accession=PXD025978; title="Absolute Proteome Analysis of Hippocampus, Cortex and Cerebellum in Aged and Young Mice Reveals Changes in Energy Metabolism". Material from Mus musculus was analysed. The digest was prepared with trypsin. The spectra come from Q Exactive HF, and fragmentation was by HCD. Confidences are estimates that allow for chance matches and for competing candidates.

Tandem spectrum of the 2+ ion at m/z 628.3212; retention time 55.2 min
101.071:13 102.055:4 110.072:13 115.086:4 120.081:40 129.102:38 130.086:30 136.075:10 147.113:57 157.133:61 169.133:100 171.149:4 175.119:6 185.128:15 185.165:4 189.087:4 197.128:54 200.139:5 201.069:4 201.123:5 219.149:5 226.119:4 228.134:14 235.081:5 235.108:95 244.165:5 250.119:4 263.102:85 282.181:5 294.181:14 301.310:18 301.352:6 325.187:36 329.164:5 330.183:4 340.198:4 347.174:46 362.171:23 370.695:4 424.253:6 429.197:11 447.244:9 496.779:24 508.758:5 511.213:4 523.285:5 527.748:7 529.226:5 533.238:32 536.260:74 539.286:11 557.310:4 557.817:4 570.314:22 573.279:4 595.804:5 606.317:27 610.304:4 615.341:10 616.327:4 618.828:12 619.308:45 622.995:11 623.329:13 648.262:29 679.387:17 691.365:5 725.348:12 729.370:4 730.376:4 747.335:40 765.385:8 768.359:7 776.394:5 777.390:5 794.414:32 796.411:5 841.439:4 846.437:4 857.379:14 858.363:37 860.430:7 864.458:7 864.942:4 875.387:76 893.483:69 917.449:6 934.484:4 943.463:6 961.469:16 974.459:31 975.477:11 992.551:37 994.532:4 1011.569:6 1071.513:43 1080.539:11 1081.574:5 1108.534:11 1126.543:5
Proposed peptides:
1. AIPVQVDGEPCK - 99%
Chemical formula: C54H90N14O18S; Mass error: +0.0 ppm; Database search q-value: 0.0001; Source protein: Diacylglycerol kinase zeta (Dgkz, Q80UP3); Residues: 595-606; Protein's organism: Mus musculus; Precursor neutral mass: 1254.628 Da; Residues whose order the peaks leave open: A1-I2, G8-E9
Matched peaks:
147.113 y1
250.119 y2
347.174 y3
533.238 y5
648.262 y6
747.335 y7
875.387 y8
974.459 y9
1071.513 y10
536.260 y10++
185.128 b2
282.181 b3
129.102 y1-H2O
130.086 y1-NH3
329.164 y3-H2O
857.379 y8-H2O
858.363 y8-NH3
429.197 y8-H2O++
527.748 y10-NH3++
157.133 a2
325.187 internal PVQ
424.253 internal PVQV
101.071 imm(Q)
102.055 imm(E)